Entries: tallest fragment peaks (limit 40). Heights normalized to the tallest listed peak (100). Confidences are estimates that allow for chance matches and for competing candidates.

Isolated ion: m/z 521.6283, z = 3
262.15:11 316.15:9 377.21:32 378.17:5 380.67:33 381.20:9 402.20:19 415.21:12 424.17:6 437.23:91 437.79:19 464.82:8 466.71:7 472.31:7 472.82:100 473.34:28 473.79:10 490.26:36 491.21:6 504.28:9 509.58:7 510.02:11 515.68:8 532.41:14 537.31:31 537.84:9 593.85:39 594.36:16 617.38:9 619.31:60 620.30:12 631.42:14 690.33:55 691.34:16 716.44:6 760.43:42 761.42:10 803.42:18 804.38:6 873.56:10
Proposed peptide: [TMTpro]-VQVEIAEIDSR
Confidence: high
Mods: a TMTpro tag on the N-terminus; Mass error: -0.4 ppm; Matched intensity: 78%; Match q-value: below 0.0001; From protein: Polyribonucleotide nucleotidyltransferase (pnp, A0A291QHG1); Residues: 705-715; Precursor neutral mass: 1561.863 Da
Assignments: y2 262.15; y3 377.21; y4 490.26; y5 619.31; y6 690.33; y7 803.42; y7++ 402.20; y8++ 466.71; b2 532.41; b3 631.42; b4 760.43; b5 873.56; b5++ 437.23; b6++ 472.82; b7++ 537.31; b8++ 593.85; y4-H2O 472.31; a2 504.28; prec-H2O+++ 515.68; y3 M+1 378.17; y4 M+1 491.21; y5 M+1 620.30; y6 M+1 691.34; b4 M+1 761.42; y7 M+1 804.38

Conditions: Origin (species): Streptomyces formicae. Sample details: material: whole-cell biomass; medium: SFM agar; time: 5 days growth. The sample was digested using trypsin. Precursors were fragmented using CID; instrument: Orbitrap Eclipse. Fragments were measured at unit resolution, so match them within 0.5 m/z.